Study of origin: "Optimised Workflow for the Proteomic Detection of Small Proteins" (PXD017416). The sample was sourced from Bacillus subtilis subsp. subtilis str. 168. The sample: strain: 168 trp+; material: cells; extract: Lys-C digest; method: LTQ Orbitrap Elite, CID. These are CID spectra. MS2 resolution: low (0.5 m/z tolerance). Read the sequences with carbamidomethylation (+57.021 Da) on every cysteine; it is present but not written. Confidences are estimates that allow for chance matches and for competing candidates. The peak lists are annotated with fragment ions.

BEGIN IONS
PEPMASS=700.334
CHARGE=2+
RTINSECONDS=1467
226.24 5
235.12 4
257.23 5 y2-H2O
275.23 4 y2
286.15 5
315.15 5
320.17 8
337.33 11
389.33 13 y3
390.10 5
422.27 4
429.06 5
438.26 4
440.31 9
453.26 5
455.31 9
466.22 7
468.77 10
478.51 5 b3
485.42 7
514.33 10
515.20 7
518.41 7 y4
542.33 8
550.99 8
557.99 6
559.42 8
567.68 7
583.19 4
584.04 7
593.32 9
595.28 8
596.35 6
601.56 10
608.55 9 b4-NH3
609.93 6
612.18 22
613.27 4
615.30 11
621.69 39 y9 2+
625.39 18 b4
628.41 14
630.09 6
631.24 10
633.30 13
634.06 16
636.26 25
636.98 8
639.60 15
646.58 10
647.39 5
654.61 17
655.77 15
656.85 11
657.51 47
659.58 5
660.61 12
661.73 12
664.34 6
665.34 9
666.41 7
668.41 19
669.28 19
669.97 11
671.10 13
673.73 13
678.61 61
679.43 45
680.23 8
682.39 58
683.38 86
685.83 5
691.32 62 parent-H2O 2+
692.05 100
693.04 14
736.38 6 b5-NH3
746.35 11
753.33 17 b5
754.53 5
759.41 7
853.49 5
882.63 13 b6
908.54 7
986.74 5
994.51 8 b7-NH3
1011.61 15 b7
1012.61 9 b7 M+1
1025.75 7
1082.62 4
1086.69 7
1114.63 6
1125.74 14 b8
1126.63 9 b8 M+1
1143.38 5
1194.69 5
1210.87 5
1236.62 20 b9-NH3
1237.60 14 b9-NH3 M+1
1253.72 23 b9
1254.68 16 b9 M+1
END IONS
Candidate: (+43.01)-DRYFQEENKK (0.45)
Measured neutral mass: 1398.653 Da